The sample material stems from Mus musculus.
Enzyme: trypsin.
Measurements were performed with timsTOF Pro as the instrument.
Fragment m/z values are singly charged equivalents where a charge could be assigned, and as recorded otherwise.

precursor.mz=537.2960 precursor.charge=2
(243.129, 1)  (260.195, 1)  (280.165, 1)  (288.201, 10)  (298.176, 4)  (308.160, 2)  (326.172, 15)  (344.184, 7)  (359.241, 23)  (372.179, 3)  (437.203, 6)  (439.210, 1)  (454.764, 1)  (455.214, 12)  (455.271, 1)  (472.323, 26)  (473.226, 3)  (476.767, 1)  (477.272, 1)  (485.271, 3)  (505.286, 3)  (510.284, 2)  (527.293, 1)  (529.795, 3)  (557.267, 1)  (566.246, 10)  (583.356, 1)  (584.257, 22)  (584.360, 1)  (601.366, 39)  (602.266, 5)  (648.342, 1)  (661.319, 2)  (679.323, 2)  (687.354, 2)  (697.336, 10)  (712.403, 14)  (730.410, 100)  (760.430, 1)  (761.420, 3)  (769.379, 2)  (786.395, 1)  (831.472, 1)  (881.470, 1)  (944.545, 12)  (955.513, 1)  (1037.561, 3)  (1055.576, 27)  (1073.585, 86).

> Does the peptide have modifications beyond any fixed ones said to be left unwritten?
Yes, modified as follows: hydroxyisobutyrylation on K2.

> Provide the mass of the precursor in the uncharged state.
Subtract 1.00728 from the m/z and multiply the result by 2: 1072.577 Da.

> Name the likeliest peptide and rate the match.
1. EK[hydroxyisobutyryl]EELALR, 90%

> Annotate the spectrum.
288.20 y2, 326.17 b2-H2O, 344.18 b2, 359.24 y3, 372.18 int EEL, 455.21 b3-H2O, 472.32 y4, 473.23 b3, 583.36 y5-H2O, 584.26 b4-H2O, 601.37 y5, 602.27 b4, 697.34 b5-H2O, 712.40 y6-H2O, 730.41 y6, 786.40 b6, 881.47 b7-H2O, 944.55 y7, 1073.59 precursor

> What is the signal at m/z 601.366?
m/z 601.366 represents y5, namely the last 5 residues (ELALR), charge 1+.

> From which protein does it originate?
Ensconsin (Map7, O88735), residues 523 to 530.

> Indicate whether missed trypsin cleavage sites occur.
Zero.

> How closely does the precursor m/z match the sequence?
Using the theoretical m/z of 537.2955, one obtains an error of +0.9 ppm.